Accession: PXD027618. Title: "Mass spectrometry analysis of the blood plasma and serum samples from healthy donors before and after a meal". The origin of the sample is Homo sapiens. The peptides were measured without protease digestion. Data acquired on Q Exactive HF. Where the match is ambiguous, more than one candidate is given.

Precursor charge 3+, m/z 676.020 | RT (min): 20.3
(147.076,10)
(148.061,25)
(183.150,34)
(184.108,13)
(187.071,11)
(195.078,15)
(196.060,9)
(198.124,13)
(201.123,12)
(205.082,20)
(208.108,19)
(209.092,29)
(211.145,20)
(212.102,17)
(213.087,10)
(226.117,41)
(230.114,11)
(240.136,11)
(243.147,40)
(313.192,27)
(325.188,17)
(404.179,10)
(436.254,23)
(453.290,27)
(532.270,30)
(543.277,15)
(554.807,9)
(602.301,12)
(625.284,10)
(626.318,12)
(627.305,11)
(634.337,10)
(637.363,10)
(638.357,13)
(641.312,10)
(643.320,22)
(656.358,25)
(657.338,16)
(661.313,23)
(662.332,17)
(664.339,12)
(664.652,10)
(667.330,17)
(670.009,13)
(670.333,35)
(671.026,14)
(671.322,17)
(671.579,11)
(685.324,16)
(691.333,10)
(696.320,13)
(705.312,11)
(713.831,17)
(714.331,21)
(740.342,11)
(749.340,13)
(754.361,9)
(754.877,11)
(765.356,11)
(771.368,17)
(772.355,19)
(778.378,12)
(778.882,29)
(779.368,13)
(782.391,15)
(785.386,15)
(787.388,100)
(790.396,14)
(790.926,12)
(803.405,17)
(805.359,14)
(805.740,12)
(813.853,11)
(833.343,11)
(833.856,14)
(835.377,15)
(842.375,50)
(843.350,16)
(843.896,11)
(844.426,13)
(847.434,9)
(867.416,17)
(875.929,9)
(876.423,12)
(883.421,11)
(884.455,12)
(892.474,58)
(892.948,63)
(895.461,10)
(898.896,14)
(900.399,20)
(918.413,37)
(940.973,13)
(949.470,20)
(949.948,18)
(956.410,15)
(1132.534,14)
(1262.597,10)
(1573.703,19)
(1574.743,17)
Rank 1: KNPLPSKETIEQEKQAGE (high)
Mods: none; Molecular formula: C86H144N24O32; Calculated monoisotopic mass: 2025.0378 Da; Intensity explained: 39%; Cleavages seen: 11 of 17; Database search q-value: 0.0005; From protein: Thymosin beta-4 (TMSB4X, P62328); Order taken from the database: P3-L4, P5-S6, K7-E8, T9-I10, E11-Q12, Q15-A16
Matched peaks:
- 148.061: y1
- 187.071: y2-H2O
- 205.082: y2
- 226.117: b2-NH3
- 243.147: b2
- 325.188: int NPL
- 404.179: y4
- 436.254: b4-NH3
- 453.290: b4
- 532.270: y5
- 543.277: int PSKET
- 637.363: b6
- 656.358: int PSKETI
- 661.313: y6
- 670.009: p-H2O^3+
- 670.333: p-NH3^3+
- 771.368: y7-H2O
- 772.355: y7-NH3
- 778.378: y14-H2O^2+
- 778.882: y14-NH3^2+
- 787.388: y14^2+
- 892.474: y16^2+
- 900.399: y8-H2O
- 918.413: y8
- 940.973: y17-NH3^2+
- 949.470: y17^2+
- 1132.534: y10